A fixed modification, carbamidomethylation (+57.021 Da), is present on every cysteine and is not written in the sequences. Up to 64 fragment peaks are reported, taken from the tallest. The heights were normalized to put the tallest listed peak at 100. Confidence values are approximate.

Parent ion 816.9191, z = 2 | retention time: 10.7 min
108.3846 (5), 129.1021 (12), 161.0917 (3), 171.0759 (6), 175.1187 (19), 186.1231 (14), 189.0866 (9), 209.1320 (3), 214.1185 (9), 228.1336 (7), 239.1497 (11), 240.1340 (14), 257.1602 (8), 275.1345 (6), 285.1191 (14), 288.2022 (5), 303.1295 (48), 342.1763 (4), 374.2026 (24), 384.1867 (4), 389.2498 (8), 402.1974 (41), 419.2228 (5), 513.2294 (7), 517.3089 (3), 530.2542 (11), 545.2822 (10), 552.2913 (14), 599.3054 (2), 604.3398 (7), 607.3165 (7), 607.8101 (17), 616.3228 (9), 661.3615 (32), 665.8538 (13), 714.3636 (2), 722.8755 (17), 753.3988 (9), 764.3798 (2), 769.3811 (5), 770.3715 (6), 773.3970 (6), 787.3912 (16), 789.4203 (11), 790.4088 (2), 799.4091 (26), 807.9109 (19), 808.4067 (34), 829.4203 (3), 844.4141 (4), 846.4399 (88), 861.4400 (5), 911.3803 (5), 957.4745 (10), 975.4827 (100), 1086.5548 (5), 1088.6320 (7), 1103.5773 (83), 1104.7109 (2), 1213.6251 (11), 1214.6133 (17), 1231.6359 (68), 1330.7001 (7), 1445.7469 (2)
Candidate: STNVQKEGQGSQTLR (firm)
Error: +0.6 ppm
Backbone bonds with an ion: 14 of 14
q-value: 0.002
Measured neutral mass: 1631.824 Da
Order taken from the database: none
Ion assignments:
ion	m/z
y9	975.4827
y8	846.4399
y10	1103.5773
y11	1231.6359
b3	303.1295
b4	402.1974
prec-NH3++	808.4067
y6	661.3615
a4	374.2026
prec-H2O++	807.9109
y1	175.1187
y11-NH3++	607.8101
y13++	722.8755
y11-NH3	1214.6133
b7	787.3912
int. NV-CO	186.1231
b3-H2O	285.1191
y10++	552.2913
y12++	665.8538
y7	789.4203
b5	530.2542
y11-H2O	1213.6251
y9-H2O	957.4745
b2	189.0866
y11++	616.3228
int. NV	214.1185
int. QK	257.1602
y3	389.2498
y5	604.3398
y12	1330.7001
b5-NH3	513.2294
int. VQ	228.1336
y11-H2O++	607.3165
y14++	773.3970
b2-H2O	171.0759
b7-NH3	770.3715
a3	275.1345
y10-NH3	1086.5548
b7-H2O	769.3811
y2	288.2022
b4-H2O	384.1867
int. NVQ	342.1763
b8	844.4141
y8-NH3	829.4203
a2	161.0917
y4	517.3089
y13-NH3++	714.3636

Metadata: Sample: Homo sapiens. Sample details: material: right atrium biopsy; clinical group: mitral valve regurgitation; fraction: 11. Digestion protease: trypsin. Instrument: Q Exactive; fragmentation: HCD.